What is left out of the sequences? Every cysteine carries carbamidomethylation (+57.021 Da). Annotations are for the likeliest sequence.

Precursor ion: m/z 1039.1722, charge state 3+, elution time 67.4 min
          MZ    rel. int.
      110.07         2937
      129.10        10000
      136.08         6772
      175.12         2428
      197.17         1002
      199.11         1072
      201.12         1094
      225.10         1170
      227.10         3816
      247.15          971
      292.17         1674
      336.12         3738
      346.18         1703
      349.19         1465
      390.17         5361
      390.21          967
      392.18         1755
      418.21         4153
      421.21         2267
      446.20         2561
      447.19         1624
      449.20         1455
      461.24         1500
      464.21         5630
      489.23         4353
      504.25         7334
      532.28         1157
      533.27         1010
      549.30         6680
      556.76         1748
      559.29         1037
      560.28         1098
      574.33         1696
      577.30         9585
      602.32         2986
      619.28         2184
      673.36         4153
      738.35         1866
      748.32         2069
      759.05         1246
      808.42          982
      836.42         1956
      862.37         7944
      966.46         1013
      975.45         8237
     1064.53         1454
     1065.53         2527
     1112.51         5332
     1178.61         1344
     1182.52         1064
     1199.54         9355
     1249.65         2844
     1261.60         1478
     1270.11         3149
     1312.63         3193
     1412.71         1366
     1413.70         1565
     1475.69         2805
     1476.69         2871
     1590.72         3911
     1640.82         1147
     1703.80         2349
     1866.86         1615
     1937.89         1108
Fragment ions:
110.07: Imm-H
136.08: Imm-Y
175.12: y1
199.11: int. PE-CO
201.12: int. LS
225.10: int. SH
227.10: int. PE
292.17: b2
336.12: int. YGD
349.19: b3
390.17: int. PEY
390.21: y3
392.18: int. EYV
446.20: b4-H2O
447.19: b4-NH3
449.20: int. YGDI
464.21: b4
489.23: int. PEYV
504.25: y4
533.27: b9^2+
549.30: a5
556.76: y9^2+
559.29: b5-H2O
560.28: b5-NH3
577.30: b5
602.32: int. PEYVL
619.28: y5
673.36: int. PEYVLA
738.35: y12^2+
748.32: y6
862.37: y7
966.46: b8
975.45: y8
1065.53: b9
1112.51: y9
1178.61: b10
1182.52: y10-NH3
1199.54: y10
1249.65: b11
1261.60: y21-NH3^2+
1270.11: y21^2+
1312.63: y11
1412.71: b12
1413.70: b12 M+1
1475.69: y12
1476.69: y12 M+1
1590.72: y13
1640.82: b14
1703.80: y14
1866.86: y15
1937.89: y16
Leading candidate: KYGDIPEYVLAYIDYLSHLNEDNNTR
Match confidence: 0.99
Mods: none
Monoisotopic mass: 3114.4934 Da
Precursor mass error: +0.4 ppm
Intensity explained: 84%
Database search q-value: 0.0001
Protein match: Cleavage stimulation factor subunit 3 (CSTF3, Q12996)
Protein positions: 439-464
Observed mass: 3114.495 Da

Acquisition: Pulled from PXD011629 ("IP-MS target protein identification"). Conditions of this sample: material: SDS-PAGE gel band of immunoprecipitate; treatment: immunoprecipitation with monoclonal antibody; extract: antibody pull-down, in-gel digest. Proteolytic enzyme: trypsin. Fragmented using HCD.